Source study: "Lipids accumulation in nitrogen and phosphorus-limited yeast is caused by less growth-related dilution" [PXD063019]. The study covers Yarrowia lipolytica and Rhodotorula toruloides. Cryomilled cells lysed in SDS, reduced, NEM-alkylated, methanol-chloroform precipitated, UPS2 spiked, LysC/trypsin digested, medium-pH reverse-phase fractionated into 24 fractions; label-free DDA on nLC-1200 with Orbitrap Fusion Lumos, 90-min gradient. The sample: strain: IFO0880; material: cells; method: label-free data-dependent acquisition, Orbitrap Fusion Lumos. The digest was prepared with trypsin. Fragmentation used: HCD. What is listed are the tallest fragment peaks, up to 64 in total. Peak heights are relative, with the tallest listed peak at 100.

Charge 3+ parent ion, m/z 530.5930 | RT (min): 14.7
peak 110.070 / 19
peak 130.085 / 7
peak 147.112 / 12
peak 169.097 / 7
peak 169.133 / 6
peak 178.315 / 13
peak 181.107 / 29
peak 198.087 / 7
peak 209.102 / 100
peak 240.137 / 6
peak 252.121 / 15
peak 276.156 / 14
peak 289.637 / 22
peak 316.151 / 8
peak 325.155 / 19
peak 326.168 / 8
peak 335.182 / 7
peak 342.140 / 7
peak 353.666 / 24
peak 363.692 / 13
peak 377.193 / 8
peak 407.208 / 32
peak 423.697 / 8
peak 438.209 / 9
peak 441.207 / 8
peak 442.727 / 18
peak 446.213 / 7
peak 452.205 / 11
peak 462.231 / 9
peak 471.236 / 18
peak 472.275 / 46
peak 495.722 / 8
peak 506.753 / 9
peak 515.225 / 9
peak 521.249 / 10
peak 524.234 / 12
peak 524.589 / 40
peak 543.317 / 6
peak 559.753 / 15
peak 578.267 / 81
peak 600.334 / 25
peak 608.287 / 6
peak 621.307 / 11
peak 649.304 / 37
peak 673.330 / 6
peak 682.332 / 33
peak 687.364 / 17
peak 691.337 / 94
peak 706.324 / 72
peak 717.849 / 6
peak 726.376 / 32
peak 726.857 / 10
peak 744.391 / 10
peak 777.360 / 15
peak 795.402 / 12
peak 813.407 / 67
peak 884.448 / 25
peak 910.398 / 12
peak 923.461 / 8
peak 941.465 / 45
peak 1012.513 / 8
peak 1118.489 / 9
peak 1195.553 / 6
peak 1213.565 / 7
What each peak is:
- y1 +K, 147.112
- y2 +E, 276.156
- y4 +PV, 472.275
- y5 +A, 543.317
- y6 +G, 600.334
- y7 +S, 687.364
- y8 +G, 744.391
- y9 +S(-18.01), 813.407
- y9(2+), 407.208
- y10 +A, 884.448
- y10(2+), 442.727
- y11 +G, 941.465
- y11(2+), 471.236
- y12 +A, 1012.513
- y12(2+), 506.753
- y15 +SGG, 1213.565
- y17(2+) +PA, 691.337
- y18(2+) +A, 726.857
- b2 +HA, 209.102
- b4 +PA, 377.193
- b6 +SG, 521.249
- b7 +G, 578.267
- b7(2+), 289.637
- b8 +A, 649.304
- b8(2+), 325.155
- b9 +G, 706.324
- b9(2+), 353.666
- b10 +A, 777.360
- b11(2+) +S(-18.01), 423.697
- b12(2+) +G, 452.205
- b13(2+) +S, 495.722
- b14(2+) +G, 524.234
- b15 +A, 1118.489
- b15(2+), 559.753
- y1-17, 130.085
- y7-18(2+), 335.182
- y8-18, 726.376
- y8-18(2+), 363.692
- y9-18, 795.402
- y11-18, 923.461
- y11-18(2+), 462.231
- y15-18, 1195.553
- y17-18(2+), 682.332
- y18-18(2+), 717.849
- b5-18, 446.213
- b6-18(2+), 252.121
- b8-18(2+), 316.151
- b14-18(2+), 515.225
- a2, 181.107
- a8, 621.307
- p-18(3+), 524.589
- int AP, 169.097
- int GAS(-18.01), 198.087
- int PVE, 326.168
- int PASGGA, 441.207
- immonium H, 110.070
First choice: HAPASGGAGAS(-18.01)GSGAPVEK (fairly confident)
PTMs: dehydration on S11
Chemical formula: C66H104N22O24
Monoisotopic mass: 1588.7594 Da
Explained intensity: 95%
Bond coverage: 15 of 18
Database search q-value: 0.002
Neutral mass: 1588.757 Da
Stretches of unproven order: P3-A4, S5-G6, P16-V17